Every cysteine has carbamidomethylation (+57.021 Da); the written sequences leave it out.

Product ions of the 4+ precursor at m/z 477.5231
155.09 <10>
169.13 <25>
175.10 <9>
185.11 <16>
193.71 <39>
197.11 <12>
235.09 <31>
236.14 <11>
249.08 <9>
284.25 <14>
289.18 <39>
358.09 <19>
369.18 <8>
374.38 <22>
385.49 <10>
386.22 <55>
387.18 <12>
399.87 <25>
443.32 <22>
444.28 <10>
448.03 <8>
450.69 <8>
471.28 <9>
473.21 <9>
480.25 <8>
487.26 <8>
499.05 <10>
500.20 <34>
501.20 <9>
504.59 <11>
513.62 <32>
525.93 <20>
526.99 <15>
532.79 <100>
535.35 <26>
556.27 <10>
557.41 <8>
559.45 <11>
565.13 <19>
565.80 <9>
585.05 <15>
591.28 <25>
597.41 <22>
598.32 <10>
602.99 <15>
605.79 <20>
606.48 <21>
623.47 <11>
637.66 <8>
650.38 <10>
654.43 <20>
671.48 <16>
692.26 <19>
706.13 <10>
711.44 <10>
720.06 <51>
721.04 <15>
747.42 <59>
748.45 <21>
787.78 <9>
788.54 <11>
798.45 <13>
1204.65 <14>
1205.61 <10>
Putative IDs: {"K[+8.0142]PVK[+8.0142]PHSSFK[+8.0142]PDNHVR[+10.0083]": "99%"}
Mods: a heavy SILAC label on K1, a heavy SILAC label on K4, a heavy SILAC label on K10 and a heavy SILAC label on R16 | Formula: C60[13C]24H133N17[15N]10O22 | Theoretical neutral mass: 1906.0627 Da | Precursor mass error: +0.3 ppm | Intensity explained: 31% | Bond coverage: 11 of 15 | Protein match: Protein PRRC2C (PRRC2C, Q9Y520) | Position in protein: 1297-1312 | Species: Homo sapiens | Observed mass: 1906.063 Da
Marked peaks: 185.11 -> y1; 235.09 -> b4^2; 284.25 -> y2; 374.38 -> y6^2; 473.21 -> parent-H2O^4; 525.93 -> y13^3; 535.35 -> y4; 559.45 -> y9^2; 591.28 -> y15^3; 602.99 -> y10^2; 650.38 -> y5; 671.48 -> y11^2; 720.06 -> y12^2; 747.42 -> y6; 748.45 -> y6 13C; 1204.65 -> y10; 1205.61 -> y10 13C

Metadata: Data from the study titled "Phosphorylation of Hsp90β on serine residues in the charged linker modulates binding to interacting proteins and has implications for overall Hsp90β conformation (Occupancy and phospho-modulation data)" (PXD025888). This sample is of Homo sapiens origin. What were the spectra measured on? Orbitrap Fusion. Fragments were measured at unit resolution, so match them within 0.5 m/z.